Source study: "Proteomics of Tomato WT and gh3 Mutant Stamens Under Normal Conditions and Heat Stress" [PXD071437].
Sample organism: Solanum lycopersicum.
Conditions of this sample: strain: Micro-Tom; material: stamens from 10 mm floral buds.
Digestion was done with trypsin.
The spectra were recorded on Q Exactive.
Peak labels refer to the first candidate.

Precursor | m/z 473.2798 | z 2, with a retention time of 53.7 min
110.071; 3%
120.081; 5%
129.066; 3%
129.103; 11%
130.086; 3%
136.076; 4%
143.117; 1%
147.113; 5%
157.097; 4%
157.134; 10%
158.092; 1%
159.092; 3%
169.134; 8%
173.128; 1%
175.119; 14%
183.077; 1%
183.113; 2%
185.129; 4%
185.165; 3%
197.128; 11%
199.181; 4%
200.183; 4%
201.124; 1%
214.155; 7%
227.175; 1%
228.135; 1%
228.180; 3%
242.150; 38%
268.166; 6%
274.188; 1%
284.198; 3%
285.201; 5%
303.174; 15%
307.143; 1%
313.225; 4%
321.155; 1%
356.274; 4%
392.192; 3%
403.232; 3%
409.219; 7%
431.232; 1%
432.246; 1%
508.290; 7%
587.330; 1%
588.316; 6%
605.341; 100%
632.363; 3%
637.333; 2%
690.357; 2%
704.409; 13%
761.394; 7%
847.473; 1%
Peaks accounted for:
175.119 y1
409.219 y3
508.290 y4
605.341 y5
303.174 y5²⁺
704.409 y6
129.066 b2
242.150 b3
158.092 y1-NH3
321.155 y2-NH3
392.192 y3-NH3
588.316 y5-NH3
214.155 a3
169.134 internal-VP-CO
197.128 internal-VP
268.166 internal-PVA
431.232 internal-PVAY
136.076 immonium Y
Proposed peptide: AGIVPVAYR
Estimated probability: 0.98
Alternatives: none close
Mods: none
Precursor mass error: +0.7 ppm
Matched intensity: 69%
Bonds covered: 6 of 8